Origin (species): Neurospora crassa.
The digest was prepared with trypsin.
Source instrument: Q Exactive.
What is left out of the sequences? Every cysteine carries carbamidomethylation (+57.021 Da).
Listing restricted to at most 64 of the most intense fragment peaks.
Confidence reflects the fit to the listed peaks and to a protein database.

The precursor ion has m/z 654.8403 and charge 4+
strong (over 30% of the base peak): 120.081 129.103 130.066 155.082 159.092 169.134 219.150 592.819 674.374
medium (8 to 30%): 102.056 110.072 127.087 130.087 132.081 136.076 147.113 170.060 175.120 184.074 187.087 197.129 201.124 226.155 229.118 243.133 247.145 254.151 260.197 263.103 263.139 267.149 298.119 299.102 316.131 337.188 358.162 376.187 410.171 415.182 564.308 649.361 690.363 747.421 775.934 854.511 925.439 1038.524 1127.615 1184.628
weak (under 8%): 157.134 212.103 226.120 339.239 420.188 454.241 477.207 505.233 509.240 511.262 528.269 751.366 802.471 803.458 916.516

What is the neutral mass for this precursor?
2615.332 Da, found by subtracting 1.00728 from the m/z and multiplying the difference by 4.

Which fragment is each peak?
- y1, 147.113
- y2, 260.197
- y6, 674.374
- y7, 802.471
- y8, 916.516
- y10, 1127.615
- y10²⁺, 564.308
- y11, 1184.628
- y11²⁺, 592.819
- y12²⁺, 649.361
- y14²⁺, 747.421
- y15²⁺, 775.934
- b2, 247.145
- b4, 509.240
- b6, 751.366
- y1-H2O, 129.103
- y1-NH3, 130.087
- a2, 219.150
- internal-GP-CO, 127.087
- internal-GP, 155.082
- internal-PV-CO, 169.134
- internal-PV, 197.129
- internal-DL-CO, 201.124
- internal-PN, 212.103
- internal-KP, 226.155
- internal-DL, 229.118
- internal-LE, 243.133
- internal-GPV, 254.151
- internal-FD, 263.103
- internal-EW-H2O, 298.119
- internal-EW, 316.131
- internal-DLE, 358.162
- internal-FDL, 376.187
- internal-FFD, 410.171
- internal-PTSE, 415.182
- internal-PNNK, 454.241
- internal-FDLE, 505.233
- internal-PTSEI, 528.269
- immonium E, 102.056
- immonium F, 120.081
- immonium W, 159.092

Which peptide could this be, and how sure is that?
VFFDLEWEGPVLGPNNKPTSEIK
Confidence: 99%
Other possibilities: none in contention

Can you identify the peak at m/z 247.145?
The identity of the m/z 247.145 peak is b2: the first 2 residues (VF), charge 1+.

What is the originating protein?
Peptidyl-prolyl cis-trans isomerase, mitochondrial (csr-1, P10255), residues 47 to 69.

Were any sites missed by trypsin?
The peptide contains none.

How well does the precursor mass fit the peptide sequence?
The calculated value is m/z 654.8391, and the resulting error is +1.9 ppm.